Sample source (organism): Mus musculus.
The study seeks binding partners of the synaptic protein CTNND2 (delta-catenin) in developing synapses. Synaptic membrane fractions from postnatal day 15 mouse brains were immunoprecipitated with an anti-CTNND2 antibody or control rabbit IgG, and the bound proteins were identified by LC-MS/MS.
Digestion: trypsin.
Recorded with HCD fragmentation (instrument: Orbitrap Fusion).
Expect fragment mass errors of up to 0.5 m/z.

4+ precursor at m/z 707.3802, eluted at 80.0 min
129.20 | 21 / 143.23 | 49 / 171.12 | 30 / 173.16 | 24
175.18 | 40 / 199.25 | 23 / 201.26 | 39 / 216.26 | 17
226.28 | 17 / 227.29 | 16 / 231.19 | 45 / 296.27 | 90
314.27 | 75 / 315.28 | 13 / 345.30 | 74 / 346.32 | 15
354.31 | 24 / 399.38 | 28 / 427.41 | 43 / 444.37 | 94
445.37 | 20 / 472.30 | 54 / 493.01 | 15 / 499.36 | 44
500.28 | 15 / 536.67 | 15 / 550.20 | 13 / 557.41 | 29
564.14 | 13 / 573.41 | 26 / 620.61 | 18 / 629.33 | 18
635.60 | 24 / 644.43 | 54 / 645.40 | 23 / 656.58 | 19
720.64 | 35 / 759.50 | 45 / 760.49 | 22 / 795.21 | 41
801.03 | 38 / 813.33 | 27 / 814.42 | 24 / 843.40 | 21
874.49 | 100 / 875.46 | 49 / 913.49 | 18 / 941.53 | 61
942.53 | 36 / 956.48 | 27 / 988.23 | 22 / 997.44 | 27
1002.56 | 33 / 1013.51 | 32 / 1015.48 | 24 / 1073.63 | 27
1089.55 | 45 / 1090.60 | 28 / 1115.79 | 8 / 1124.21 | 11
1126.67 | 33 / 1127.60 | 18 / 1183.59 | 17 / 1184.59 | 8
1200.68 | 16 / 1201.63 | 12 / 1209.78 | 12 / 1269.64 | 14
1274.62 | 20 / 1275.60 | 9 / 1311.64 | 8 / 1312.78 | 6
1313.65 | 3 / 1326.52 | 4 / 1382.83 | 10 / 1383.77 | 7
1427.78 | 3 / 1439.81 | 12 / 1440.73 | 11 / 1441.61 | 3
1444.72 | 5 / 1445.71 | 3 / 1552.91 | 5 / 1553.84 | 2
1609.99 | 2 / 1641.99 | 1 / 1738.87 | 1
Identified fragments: 173.16 (a2 or y3++); 175.18 (y1); 201.26 (b2); 296.27 (b3-H2O); 314.27 (b3); 345.30 (y3); 399.38 (a4); 427.41 (b4); 444.37 (y4); 445.37 (y4 isotope); 557.41 (y5); 635.60 (b11++); 644.43 (y6); 645.40 (y6 isotope); 720.64 (b13++); 759.50 (y7); 760.49 (y7 isotope); 801.03 (y22+++); 874.49 (y8); 875.46 (y8 isotope); 913.49 (b17++); 1002.56 (y9); 1089.55 (y10); 1090.60 (y10 isotope); 1200.68 (y22++ or y11-NH3); 1269.64 (b11); 1274.62 (y12); 1275.60 (y12 isotope); 1326.52 (b25++); 1382.83 (b12); 1383.77 (b12 isotope); 1427.78 (y14-NH3); 1439.81 (b13); 1440.73 (b13 isotope); 1444.72 (y14); 1445.71 (y14 isotope); 1552.91 (b14); 1553.84 (b14 isotope); 1609.99 (b15)
Interpretation: ISILPQKPYNDIGIGQSQDDSIVGLR, firm, 99%
Error: -0.2 ppm
Share of listed intensity explained: 54%
Protein: Rap guanine nucleotide exchange factor 2 (Rapgef2, Q8CHG7)
Protein's organism: Mus musculus
Neutral mass: 2825.492 Da
Residues the ladder does not order: I1-S2, P5-D11, G24-L25